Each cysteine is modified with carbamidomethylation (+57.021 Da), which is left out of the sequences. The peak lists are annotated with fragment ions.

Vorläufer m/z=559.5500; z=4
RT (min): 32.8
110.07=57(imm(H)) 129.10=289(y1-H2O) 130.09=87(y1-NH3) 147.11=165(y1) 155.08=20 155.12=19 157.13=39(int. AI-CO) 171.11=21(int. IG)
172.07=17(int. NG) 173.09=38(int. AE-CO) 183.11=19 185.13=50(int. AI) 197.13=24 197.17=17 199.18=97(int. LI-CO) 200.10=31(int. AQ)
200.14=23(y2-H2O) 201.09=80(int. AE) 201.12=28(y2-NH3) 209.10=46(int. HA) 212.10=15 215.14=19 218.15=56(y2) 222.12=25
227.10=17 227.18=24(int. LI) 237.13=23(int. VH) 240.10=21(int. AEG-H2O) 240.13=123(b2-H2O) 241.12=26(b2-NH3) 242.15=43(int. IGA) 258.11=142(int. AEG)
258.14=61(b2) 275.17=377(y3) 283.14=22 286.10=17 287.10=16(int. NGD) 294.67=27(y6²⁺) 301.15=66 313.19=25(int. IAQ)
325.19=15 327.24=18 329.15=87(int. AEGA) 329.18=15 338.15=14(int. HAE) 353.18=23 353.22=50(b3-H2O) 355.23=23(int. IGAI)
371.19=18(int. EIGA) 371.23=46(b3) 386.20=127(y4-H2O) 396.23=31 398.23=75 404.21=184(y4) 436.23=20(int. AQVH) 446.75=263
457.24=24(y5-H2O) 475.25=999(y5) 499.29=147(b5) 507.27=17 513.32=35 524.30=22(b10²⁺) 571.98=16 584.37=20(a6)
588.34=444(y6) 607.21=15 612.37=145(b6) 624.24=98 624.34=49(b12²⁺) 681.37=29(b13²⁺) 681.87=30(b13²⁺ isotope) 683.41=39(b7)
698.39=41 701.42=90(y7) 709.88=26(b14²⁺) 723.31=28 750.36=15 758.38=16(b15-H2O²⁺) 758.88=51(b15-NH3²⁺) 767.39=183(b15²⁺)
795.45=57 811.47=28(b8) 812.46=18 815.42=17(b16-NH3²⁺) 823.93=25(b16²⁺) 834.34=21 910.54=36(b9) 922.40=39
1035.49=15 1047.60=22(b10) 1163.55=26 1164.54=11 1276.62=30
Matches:
- KEIGAIAQVHAENGDLIAEGAK via the M+1 peak (0.90)
Modifications: none; Calculated monoisotopic mass: 2233.1703 Da; Share of listed intensity explained: 81%; Bonds covered: 18 of 21; Source protein: Dihydropyrimidinase (DPYS, Q14117); Position in protein: 183-204; Protein's organism: Homo sapiens; Neutral mass: 2234.171 Da (M+1 peak); Stretches of unproven order: K1-E2, G4-A5, A11-E12

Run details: Sample organism: Homo sapiens. Fragmented by HCD.